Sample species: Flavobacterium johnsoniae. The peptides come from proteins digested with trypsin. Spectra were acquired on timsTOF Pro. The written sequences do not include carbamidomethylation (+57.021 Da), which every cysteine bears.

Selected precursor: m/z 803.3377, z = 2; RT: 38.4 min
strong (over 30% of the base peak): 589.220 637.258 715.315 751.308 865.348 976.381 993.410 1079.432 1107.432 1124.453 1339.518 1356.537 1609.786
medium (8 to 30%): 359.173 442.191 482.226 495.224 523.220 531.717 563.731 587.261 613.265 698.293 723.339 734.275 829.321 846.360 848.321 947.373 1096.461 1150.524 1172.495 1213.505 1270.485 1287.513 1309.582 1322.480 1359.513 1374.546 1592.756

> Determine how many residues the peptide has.
The peptide has 13 residues.

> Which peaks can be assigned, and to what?
482.23: y4
613.27: y5
523.22: b4
637.26: b5
751.31: b6
865.35: b7
993.41: b8
1124.45: b9
1287.51: b10
1374.55: b11
1213.51: y10-NH3
734.28: b6-NH3
848.32: b7-NH3
976.38: b8-NH3
1107.43: b9-NH3
1270.49: b10-NH3
1356.54: b11-H2O
495.22: a4
1096.46: a9
359.17: internal PFN
587.26: internal PFNNN
715.32: internal PFNNNQ

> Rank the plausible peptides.
YDPFNNNQMYSVN [very high, 99%]

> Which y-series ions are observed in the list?
y4 and y5.